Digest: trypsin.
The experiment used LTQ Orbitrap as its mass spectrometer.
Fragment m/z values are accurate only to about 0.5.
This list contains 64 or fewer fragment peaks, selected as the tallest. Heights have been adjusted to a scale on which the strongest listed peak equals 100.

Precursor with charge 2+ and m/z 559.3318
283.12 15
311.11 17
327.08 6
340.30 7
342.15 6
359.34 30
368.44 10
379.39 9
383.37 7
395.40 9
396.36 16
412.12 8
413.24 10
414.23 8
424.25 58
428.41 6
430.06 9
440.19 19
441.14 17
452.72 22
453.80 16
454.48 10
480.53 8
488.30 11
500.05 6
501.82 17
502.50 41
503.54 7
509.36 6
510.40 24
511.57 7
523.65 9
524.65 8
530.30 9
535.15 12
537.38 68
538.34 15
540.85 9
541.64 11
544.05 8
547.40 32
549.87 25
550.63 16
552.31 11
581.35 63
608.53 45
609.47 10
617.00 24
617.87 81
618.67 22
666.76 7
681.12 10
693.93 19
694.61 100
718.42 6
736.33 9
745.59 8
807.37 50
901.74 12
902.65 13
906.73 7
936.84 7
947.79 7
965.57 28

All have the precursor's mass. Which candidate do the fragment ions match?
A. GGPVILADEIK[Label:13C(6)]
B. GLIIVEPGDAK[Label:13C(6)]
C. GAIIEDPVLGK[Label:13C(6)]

A (GGPVILADEIK[Label:13C(6)]). Ion types: b and y; matched: 13 for A, 3 for B and 1 for C.

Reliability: very strong
Fragment assignments: 694.61 is y6, 537.38 is b6, 581.35 is y5, 424.25 is b5, 807.37 is y7, 608.53 is b7, 502.50 is y9 2+, 965.57 is b10, 510.40 is y4, 311.11 is b4, 538.34 is b6 isotope, 283.12 is a4, 609.47 is b7 isotope, 395.40 is y3, 906.73 is y8, 511.57 is y4 isotope, 509.36 is a6